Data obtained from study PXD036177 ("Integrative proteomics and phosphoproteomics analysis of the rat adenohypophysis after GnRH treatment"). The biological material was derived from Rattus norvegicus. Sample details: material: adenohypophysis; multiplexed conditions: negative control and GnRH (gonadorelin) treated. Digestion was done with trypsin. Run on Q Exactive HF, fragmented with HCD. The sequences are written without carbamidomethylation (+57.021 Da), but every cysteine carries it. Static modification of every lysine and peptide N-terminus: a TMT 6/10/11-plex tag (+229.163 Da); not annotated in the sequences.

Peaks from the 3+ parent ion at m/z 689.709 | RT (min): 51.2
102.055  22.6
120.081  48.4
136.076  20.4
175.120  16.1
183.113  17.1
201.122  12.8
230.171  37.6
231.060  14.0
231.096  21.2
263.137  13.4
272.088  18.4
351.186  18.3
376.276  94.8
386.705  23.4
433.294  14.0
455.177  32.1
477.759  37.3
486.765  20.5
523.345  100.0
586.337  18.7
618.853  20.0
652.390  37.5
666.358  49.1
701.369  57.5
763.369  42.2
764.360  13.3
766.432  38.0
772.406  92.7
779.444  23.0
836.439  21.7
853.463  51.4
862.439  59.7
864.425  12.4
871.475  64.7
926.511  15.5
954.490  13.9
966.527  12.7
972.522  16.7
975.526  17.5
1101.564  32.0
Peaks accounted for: 102.055 = imm(E), 120.081 = imm(F), 183.113 = internal VT-H2O, 201.122 = internal VT, 230.171 = whole tag, 376.276 = y1, 523.345 = y2, 586.337 = b3, 652.390 = y3, 701.369 = b4, 766.432 = y4, 772.406 = b5, 836.439 = y5-NH3, 853.463 = y5, 871.475 = b6, 972.522 = b7, 1101.564 = b8
Possible peptides:
#1 DLQDAVTELSNEFK	99%
Elemental formula: C85[13C]8H149N19[15N]2O31 | Calculated monoisotopic mass: 2066.0937 Da | Explained intensity: 59% | Bonds covered: 11 of 13 | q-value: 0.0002 | Protein match: FYVE and coiled-coil domain-containing protein 1 (Fyco1, D3Z9D2) | Position in protein: 16-29 | Neutral mass: 2066.105 Da | Order not fixed by the main ion series: D1-Q3